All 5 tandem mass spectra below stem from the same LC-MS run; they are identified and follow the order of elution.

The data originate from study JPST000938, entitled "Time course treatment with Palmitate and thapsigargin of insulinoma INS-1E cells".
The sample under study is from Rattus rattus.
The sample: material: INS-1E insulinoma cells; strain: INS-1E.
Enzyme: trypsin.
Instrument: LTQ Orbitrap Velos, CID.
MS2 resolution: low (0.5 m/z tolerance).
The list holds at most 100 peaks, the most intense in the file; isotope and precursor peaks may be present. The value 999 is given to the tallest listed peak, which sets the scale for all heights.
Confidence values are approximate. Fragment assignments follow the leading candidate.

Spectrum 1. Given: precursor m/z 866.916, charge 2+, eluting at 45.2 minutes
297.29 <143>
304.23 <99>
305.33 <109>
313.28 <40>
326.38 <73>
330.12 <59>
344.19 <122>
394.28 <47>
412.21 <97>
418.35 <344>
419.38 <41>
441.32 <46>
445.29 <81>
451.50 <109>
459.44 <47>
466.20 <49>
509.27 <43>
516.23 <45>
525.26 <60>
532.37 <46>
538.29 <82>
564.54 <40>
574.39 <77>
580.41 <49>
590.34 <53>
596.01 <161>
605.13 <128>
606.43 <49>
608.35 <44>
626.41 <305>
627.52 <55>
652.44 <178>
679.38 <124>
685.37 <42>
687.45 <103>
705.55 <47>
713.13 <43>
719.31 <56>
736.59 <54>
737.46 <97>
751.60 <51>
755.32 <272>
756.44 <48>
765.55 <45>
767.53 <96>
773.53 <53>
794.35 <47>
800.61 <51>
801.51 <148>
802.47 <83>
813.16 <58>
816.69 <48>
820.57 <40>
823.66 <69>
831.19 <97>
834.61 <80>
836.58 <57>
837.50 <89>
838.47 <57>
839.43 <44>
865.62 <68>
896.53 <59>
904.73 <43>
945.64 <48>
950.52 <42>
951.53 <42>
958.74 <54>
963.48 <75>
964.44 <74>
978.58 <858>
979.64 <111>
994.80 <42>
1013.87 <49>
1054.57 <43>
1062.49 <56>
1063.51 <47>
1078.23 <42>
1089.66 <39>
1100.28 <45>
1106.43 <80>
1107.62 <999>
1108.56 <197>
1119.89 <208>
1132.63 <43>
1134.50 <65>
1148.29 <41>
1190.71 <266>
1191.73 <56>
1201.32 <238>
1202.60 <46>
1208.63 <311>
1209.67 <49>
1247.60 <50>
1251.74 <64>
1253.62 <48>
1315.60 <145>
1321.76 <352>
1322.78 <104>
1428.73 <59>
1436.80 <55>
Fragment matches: 297.29 is y2, 412.21 is y3, 418.35 is b1, 419.38 is b1 M+1, 525.26 is y4, 532.37 is b2, 608.35 is y5-H2O, 626.41 is y5, 627.52 is y5 M+1, 679.38 is b3, 736.59 is b4, 755.32 is y6, 756.44 is y6 M+1, 837.50 is a5, 978.58 is b6, 979.64 is b6 M+1, 1054.57 is y9, 1089.66 is b7-H2O, 1107.62 is b7, 1108.56 is b7 M+1, 1190.71 is b8-H2O, 1208.63 is b8, 1209.67 is b8 M+1, 1315.60 is y11, 1321.76 is b9, 1322.78 is b9 M+1, 1436.80 is b10
Putative IDs: {"[+304.2054]-LNM[+15.9949]GEIETLDDY": 0.99}
Modifications: an iTRAQ 8-plex tag on the N-terminus and oxidation on M3 | Elemental formula: C67[13C]7H117N16[15N]O28S | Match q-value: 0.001 | Order taken from the database: E5-I6, D11-Y12

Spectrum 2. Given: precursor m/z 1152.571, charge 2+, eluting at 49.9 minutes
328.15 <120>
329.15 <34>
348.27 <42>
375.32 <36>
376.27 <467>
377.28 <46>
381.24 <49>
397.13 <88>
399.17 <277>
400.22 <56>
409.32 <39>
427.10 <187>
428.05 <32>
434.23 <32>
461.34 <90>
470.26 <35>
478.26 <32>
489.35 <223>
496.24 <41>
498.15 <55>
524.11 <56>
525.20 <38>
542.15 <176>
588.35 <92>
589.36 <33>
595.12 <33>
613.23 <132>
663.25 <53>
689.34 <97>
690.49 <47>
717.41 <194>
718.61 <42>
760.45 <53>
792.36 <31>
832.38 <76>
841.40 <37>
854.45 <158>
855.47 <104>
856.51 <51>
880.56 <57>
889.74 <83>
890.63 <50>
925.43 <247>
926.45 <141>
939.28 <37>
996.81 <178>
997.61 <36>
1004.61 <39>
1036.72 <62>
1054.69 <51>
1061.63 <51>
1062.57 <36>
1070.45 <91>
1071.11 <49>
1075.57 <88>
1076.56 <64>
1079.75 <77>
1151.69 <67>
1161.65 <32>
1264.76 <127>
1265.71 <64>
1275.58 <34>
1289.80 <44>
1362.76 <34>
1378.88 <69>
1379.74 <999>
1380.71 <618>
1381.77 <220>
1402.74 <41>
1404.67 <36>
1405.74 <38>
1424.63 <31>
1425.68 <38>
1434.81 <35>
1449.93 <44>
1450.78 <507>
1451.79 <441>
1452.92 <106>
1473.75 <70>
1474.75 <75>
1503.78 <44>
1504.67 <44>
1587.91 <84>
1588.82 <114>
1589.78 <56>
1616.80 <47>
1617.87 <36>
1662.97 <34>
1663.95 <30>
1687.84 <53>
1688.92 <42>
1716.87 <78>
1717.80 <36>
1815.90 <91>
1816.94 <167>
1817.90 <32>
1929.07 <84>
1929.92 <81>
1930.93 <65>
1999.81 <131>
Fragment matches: 348.27 is a1, 376.27 is b1, 377.28 is b1 M+1, 461.34 is a2, 489.35 is b2, 588.35 is b3, 589.36 is b3 M+1, 689.34 is a4, 717.41 is b4, 718.61 is b4 M+1, 854.45 is y7, 855.47 is y7 M+1, 880.56 is b5, 889.74 is b13^2, 925.43 is y8, 926.45 is y8 M+1, 1036.72 is b6, 1264.76 is b8, 1265.71 is b8 M+1, 1362.76 is b9-NH3, 1379.74 is b9, 1380.71 is b9 M+1, 1424.63 is y12, 1450.78 is b10, 1451.79 is b10 M+1, 1587.91 is y13, 1662.97 is b12, 1663.95 is b12 M+1, 1716.87 is y14, 1717.80 is y14 M+1, 1815.90 is y15, 1929.07 is y16, 1929.92 is y16 M+1
Putative IDs: {"[+304.2054]-AIVEYRDLDAPDDVDFF": 0.99}
Modifications: an iTRAQ 8-plex tag on the N-terminus | Elemental formula: C98[13C]7H154N23[15N]O34 | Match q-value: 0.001 | From protein: Arsenite-resistance protein 2 (Srrt, A0A8I6AM26) | Order taken from the database: D7-L8, P11-D12, V14-F17

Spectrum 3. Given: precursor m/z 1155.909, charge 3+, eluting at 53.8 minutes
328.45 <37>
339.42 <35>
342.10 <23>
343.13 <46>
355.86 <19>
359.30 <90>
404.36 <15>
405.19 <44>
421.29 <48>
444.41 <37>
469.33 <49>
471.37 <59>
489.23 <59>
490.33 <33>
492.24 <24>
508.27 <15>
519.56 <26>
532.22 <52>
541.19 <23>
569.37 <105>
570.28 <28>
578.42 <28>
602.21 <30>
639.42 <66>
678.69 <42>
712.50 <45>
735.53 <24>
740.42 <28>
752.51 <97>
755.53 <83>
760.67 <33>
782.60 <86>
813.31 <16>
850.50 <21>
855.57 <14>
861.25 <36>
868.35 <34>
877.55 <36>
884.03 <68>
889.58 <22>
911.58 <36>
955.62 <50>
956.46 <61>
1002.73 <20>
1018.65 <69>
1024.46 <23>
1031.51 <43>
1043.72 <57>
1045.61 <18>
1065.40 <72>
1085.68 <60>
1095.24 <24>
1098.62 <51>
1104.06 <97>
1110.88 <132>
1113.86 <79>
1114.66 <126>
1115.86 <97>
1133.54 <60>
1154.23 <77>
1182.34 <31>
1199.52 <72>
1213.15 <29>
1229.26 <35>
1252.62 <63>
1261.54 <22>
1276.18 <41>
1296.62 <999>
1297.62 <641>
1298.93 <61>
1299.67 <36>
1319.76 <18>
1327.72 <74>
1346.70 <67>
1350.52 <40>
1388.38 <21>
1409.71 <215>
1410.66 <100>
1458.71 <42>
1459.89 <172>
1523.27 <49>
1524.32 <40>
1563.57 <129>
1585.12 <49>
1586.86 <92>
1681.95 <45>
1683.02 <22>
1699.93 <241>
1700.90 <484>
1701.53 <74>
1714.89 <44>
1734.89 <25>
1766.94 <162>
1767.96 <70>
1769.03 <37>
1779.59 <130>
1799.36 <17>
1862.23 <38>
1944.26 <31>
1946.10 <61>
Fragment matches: 471.37 is y4-NH3, 735.53 is y6, 884.03 is y15^2, 889.58 is b5, 955.62 is y8, 1018.65 is b6, 1085.68 is b16^2, 1133.54 is b7, 1199.52 is y10, 1296.62 is y11, 1297.62 is y11 M+1, 1327.72 is b9-H2O, 1409.71 is y12, 1410.66 is y12 M+1, 1458.71 is b10, 1586.86 is b11, 1681.95 is b12-H2O, 1683.02 is b12-H2O M+1, 1699.93 is b12, 1766.94 is y15, 1767.96 is y15 M+1
Putative IDs: {"[+304.2054]-DVQLEEDPDLQLPFLLPEDGYSC[+57.0215]DVVR": 0.99}
Modifications: an iTRAQ 8-plex tag on the N-terminus and carbamidomethylation on C23 | Elemental formula: C146[13C]7H237N36[15N]O52S | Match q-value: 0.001 | Order taken from the database: D1-E5, P8-L10, P13-L15, E18-D19, G20-Y21, S22-R27

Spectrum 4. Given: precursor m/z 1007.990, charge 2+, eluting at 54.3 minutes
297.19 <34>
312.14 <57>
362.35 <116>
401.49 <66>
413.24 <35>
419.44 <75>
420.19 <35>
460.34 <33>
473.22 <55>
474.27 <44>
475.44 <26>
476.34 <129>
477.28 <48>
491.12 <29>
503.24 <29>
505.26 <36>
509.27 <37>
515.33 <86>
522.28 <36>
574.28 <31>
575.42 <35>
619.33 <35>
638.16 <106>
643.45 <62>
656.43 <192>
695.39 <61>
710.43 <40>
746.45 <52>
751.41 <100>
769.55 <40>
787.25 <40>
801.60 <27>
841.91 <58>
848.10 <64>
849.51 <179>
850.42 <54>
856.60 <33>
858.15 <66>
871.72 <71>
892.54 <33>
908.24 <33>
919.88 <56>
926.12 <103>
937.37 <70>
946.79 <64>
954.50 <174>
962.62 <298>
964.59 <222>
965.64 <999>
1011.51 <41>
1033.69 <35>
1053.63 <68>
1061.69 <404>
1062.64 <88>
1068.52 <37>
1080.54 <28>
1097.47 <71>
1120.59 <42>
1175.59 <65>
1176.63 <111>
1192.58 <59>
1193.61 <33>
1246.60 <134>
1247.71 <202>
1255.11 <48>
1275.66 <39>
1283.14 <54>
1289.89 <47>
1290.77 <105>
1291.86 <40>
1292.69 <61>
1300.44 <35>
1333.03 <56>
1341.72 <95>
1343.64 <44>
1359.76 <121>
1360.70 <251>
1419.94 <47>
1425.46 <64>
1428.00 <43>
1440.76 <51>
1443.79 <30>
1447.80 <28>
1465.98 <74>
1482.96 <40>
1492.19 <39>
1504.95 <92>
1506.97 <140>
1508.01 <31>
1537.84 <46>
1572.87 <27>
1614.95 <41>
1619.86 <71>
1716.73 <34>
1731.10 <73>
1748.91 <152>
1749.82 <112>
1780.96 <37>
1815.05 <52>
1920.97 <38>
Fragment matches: 362.35 is y3-H2O, 419.44 is b1, 505.26 is a2, 509.27 is y4, 515.33 is b2-H2O, 656.43 is y5, 751.41 is y6-H2O, 769.55 is y6, 849.51 is b5, 850.42 is b5 M+1, 954.50 is y8, 962.62 is b6, 1033.69 is a7, 1053.63 is y9, 1061.69 is b7, 1062.64 is b7 M+1, 1175.59 is b8, 1246.60 is b9, 1341.72 is b10-H2O, 1359.76 is b10, 1506.97 is b11, 1508.01 is b11 M+1, 1731.10 is b13-H2O, 1748.91 is b13, 1749.82 is b13 M+1
Putative IDs: {"[+304.2054]-NNSNDIVNAIM[+15.9949]ELTM[+15.9949]": 0.99}
Modifications: an iTRAQ 8-plex tag on the N-terminus, oxidation on M11 and oxidation on M15 | Elemental formula: C75[13C]7H139N22[15N]O31S2 | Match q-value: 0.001 | Order taken from the database: N2-D5, E12-L13, T14-M15

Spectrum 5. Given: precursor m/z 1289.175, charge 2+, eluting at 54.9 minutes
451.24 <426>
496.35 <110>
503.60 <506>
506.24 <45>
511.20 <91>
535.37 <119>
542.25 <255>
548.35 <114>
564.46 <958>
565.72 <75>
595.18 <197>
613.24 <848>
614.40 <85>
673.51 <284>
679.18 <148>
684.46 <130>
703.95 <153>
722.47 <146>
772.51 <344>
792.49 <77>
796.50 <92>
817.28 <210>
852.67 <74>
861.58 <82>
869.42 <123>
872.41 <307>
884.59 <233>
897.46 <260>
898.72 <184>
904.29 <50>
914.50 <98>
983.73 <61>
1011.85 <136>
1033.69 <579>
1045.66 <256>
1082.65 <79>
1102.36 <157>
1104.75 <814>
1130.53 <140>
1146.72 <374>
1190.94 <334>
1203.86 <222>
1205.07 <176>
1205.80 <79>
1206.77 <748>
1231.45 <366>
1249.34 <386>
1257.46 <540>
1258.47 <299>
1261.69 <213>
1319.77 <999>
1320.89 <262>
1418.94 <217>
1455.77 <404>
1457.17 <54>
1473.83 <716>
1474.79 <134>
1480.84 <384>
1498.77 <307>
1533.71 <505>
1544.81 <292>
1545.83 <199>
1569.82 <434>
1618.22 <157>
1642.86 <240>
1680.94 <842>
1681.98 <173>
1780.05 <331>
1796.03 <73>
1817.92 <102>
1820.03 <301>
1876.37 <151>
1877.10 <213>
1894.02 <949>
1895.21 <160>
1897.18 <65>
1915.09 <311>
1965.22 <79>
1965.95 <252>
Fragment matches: 451.24 is y1, 542.25 is b5, 564.46 is y2, 613.24 is b6, 614.40 is b6 M+1, 684.46 is b7, 792.49 is y4, 869.42 is a10, 897.46 is b10, 1033.69 is y6, 1104.75 is y7, 1205.80 is y8, 1319.77 is y9, 1320.89 is y9 M+1, 1418.94 is y10, 1533.71 is y11, 1544.81 is b16, 1545.83 is b16 M+1, 1680.94 is y12, 1681.98 is y12 M+1, 1780.05 is y13, 1820.03 is y14-NH3, 1877.10 is y15-NH3, 1894.02 is y15, 1895.21 is y15 M+1, 1965.22 is y16
Putative IDs: {"[+42.0106]-AEEGIAAGGVM[+15.9949]DVNTALQEVLK[+304.2054]": 0.99}
Modifications: acetylation on the N-terminus, oxidation on M11 and an iTRAQ 8-plex tag on K22 | Elemental formula: C103[13C]7H185N28[15N]O39S | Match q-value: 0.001 | Order taken from the database: A1-I5, L17-Q18, E19-V20